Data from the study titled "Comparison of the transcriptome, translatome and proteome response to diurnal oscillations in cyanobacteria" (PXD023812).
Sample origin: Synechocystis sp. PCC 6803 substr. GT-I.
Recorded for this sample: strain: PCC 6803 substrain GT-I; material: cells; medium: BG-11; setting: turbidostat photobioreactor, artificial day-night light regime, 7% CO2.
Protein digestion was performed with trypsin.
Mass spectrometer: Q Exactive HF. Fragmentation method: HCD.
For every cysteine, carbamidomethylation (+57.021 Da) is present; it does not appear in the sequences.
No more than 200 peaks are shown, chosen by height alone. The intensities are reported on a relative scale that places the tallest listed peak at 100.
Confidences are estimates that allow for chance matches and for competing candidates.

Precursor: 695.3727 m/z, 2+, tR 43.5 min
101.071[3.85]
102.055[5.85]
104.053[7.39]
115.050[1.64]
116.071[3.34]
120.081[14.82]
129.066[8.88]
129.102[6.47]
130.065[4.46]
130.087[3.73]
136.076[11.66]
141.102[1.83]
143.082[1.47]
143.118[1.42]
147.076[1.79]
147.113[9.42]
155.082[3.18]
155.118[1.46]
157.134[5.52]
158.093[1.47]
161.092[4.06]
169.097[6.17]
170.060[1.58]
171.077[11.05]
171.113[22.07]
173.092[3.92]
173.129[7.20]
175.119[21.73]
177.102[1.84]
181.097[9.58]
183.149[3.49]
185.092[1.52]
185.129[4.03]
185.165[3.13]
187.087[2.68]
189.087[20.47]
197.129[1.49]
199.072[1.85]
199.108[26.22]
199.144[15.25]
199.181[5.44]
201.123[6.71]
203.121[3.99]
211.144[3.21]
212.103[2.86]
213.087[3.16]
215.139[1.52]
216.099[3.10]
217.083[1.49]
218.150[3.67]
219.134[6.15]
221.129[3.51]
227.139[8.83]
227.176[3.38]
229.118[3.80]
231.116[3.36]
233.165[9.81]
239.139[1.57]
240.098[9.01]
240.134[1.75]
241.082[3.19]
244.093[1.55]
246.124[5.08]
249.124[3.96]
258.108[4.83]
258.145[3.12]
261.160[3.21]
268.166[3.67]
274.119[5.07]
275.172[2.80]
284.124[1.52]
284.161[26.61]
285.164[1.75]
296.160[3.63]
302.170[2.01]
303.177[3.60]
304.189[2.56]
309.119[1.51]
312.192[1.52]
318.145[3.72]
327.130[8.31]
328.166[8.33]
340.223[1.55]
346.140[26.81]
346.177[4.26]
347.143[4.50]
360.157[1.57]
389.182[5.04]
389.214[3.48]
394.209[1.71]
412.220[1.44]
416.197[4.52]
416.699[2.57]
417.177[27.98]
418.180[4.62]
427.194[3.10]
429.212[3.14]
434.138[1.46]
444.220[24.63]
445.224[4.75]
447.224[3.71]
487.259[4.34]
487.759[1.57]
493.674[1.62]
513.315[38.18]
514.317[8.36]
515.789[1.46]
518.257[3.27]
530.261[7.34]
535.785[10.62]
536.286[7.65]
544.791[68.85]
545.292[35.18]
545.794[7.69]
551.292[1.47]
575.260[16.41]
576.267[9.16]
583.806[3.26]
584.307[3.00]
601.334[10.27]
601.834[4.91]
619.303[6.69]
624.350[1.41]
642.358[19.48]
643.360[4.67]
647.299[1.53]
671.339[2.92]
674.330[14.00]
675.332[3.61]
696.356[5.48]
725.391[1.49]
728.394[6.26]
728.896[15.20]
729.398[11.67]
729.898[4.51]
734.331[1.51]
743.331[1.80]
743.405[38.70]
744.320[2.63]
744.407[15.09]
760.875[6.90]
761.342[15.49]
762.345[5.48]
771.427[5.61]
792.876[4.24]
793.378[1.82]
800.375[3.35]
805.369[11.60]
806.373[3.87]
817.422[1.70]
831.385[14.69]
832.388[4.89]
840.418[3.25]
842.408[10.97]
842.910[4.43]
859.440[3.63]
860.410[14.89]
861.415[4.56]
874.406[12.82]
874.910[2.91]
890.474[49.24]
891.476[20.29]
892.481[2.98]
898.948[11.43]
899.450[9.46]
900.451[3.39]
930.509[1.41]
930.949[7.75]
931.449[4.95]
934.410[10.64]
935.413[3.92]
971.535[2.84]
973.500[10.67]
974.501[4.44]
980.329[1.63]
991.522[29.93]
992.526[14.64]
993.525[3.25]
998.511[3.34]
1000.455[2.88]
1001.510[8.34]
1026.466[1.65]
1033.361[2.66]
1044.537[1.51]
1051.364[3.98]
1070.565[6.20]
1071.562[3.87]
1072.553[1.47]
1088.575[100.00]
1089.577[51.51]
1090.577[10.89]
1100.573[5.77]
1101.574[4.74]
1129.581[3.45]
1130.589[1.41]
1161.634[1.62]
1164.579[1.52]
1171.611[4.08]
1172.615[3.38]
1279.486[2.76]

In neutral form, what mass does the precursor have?
Take the m/z, subtract 1.00728, multiply what remains by 2, and you get 1388.731 Da.

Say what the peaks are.
y1 +R 175.119; y2 +Q 303.177; y4 +PI 513.315; y5 +E 642.358; y6 +T 743.405; y7 +F 890.474; y8 +T 991.522; y9 +P 1088.575; y9(2+) 544.791; y10(2+) +L 601.334; b2 +TS 189.087; b3 +L 302.170; y1-17 158.093; y5-18 624.350; y6-18 725.391; y8-18(2+) 487.259; y9-18 1070.565; y9-18(2+) 535.785; b2-18 171.077; b3-18 284.161; a2 161.092; int PT-28 171.113; int SL-28 173.129; int PT-18 181.097; int LP-28 183.149; int PT 199.108; int SL 201.123; int LP 211.144; int TF-28 221.129; int TF 249.124; int LPT 312.192; int PTF-18 328.166; int PTF 346.177; int PTFT 447.224; int PTFTE 576.267; imm(Q) 101.071; imm(E) 102.055; imm(F) 120.081; b3-18+i 285.164; y8-18(2+)+i 487.759; y4+i 514.317; y9-18(2+)+i 536.286; y9(2+)+i 545.292; y9(2+)+2i 545.794; y10(2+)+i 601.834; y5+i 643.360; y6+i 744.407; y7+i 891.476; y7+2i 892.481; y8+i 992.526; y8+2i 993.525; y9-18+i 1071.562; y9+i 1089.577; y9+2i 1090.577

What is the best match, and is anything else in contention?
1. TSLPTFTEPIQR (99%)